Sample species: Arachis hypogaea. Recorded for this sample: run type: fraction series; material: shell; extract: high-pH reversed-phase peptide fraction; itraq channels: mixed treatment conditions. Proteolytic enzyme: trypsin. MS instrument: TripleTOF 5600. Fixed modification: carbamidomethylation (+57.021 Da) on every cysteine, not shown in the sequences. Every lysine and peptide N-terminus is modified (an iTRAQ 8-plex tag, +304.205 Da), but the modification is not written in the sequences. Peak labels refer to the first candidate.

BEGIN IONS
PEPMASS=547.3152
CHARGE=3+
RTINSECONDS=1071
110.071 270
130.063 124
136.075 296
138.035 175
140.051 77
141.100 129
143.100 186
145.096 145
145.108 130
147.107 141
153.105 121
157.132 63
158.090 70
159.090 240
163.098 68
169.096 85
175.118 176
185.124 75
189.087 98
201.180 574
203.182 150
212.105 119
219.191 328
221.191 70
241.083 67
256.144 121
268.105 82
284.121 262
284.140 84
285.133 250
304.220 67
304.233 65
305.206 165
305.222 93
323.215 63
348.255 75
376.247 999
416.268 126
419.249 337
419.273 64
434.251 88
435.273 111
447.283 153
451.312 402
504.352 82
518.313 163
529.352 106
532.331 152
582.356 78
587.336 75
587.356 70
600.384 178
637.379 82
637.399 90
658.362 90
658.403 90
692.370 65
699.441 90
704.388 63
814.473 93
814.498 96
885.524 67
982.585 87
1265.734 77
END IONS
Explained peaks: y1-NH3 (158.090); y1 (175.118); int PAN[+0.9840] (284.121); a1 (348.255); b1 (376.247); y4 (416.268); y5 (529.352); b4 (587.336); y6 (600.384); y7 (699.441); y8 (814.473); y9 (885.524); y10 (982.585)
Candidates, best first:
1. APGGAPAN[+0.9840]VAIAVAR (0.98)
Cleavages seen: 10 of 14; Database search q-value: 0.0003; Measured neutral mass: 1638.924 Da